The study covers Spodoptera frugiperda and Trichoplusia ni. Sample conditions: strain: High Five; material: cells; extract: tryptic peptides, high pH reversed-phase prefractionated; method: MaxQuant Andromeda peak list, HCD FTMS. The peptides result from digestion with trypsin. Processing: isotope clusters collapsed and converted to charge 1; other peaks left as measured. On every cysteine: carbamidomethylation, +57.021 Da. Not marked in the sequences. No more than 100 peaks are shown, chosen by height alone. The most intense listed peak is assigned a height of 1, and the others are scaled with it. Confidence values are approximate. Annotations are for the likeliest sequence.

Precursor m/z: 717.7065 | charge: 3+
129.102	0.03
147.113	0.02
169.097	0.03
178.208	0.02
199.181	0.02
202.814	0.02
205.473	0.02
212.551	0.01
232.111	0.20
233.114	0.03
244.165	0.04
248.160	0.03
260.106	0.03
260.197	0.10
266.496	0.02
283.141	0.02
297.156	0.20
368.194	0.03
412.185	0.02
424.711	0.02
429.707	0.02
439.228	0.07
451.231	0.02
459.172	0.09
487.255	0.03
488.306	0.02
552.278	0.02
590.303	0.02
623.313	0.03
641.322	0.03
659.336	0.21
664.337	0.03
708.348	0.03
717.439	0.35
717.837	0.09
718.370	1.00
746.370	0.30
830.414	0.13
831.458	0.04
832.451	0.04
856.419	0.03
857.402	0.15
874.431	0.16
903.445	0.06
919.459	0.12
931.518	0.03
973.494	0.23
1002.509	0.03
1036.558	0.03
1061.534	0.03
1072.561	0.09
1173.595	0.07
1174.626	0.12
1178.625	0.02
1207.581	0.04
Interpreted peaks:
147.113  y1+ +K
248.160  y2+ +T
659.336  y6+
746.370  y7+ +S
874.431  y8+ +Q
973.494  y9+ +V
487.255  y9++
1072.561  y10+ +V
439.228  b5+
1178.625  b13+
129.102  y1-H2O+
641.322  y6-H2O+
856.419  y8-H2O+
857.402  y8-NH3+
664.337  y13-H2O++
590.303  b7-NH3+
1061.534  b12-H2O+
169.097  internal-AP
283.141  internal-PAN
297.156  internal-PAQ
368.194  internal-APAQ
412.185  internal-PANE
Interpretation: AAPAQPAQATTAVVQSPANETK
Reliability: 0.90
Molecular formula: C91H151N27O33
Theoretical neutral mass: 2150.0968 Da
Explained intensity: 38%
Backbone bonds with an ion: 8 of 21
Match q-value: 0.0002
From protein: Sialomucin core protein 24-like (LOC113505850, A0A7E5WW28)
Position in protein: 43-64
Taxon: Trichoplusia ni
Measured neutral mass: 2150.098 Da
Residues the ladder does not order: A1-Q5, P6-A12, P17-E20